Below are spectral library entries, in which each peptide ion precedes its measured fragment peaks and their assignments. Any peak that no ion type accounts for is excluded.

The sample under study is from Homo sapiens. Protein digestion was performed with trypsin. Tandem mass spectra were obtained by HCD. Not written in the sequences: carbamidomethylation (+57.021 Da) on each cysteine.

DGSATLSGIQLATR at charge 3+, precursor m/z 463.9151
145.060[10%] "a(2)"
173.055[14%] "b(2)"
175.119[18%] "y(1)"
187.144[14%] "TL-CO internal"
197.128[8%] "TL-H2O internal"
215.138[5%] "TL internal"
242.076[17%] "b(3)-H2O"
242.149[5%] "IQ internal"
258.144[6%] "LSG internal"
259.139[7%] "y(2)-NH3"
260.087[12%] "b(3)"
276.166[19%] "y(2)"
285.671[27%] "y(5)-H2O 2+"
313.114[7%] "b(4)-H2O"
330.175[5%] "y(3)-NH3"
347.203[69%] "y(3)"
414.161[12%] "b(5)-H2O"
432.172[6%] "b(5)"
460.286[90%] "y(4)"
527.243[10%] "b(6)-H2O"
570.333[9%] "y(5)-H2O"
571.319[36%] "y(5)-NH3"
588.345[100%] "y(5)"
671.296[20%] "b(8)-H2O"
689.304[8%] "b(8)"
701.430[6%] "y(6)"
758.449[19%] "y(7)"
845.482[36%] "y(8)"
Estimated confidence: almost certain, 99%

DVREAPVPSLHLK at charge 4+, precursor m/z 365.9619
102.055[14%] "imm. E"
110.071[59%] "imm. H"
129.102[67%] "y(1)-H2O"
130.086[36%] "y(1)-NH3"
147.113[39%] "y(1)"
169.133[69%] "PV-CO internal"
187.108[40%] "a(2)"
197.128[20%] "PV internal"
201.123[25%] "SL internal"
251.150[32%] "LH internal"
260.197[14%] "y(2)"
286.147[14%] "b(5) 2+"
294.181[18%] "PVP internal"
334.672[18%] "b(6) 2+"
338.183[27%] "SLH internal"
347.716[78%] "y(6) 2+"
357.187[21%] "REA internal"
371.203[22%] "b(3)"
397.256[18%] "y(3)"
435.235[17%] "PSLH internal"
456.257[13%] "VREA internal"
472.250[21%] "a(4)"
500.246[50%] "b(4)"
543.287[26%] "a(5)"
548.318[15%] "PSLHL internal"
571.283[100%] "b(5)"
597.372[52%] "y(5)"
694.422[54%] "y(6)"
Estimated confidence: almost certain, 99%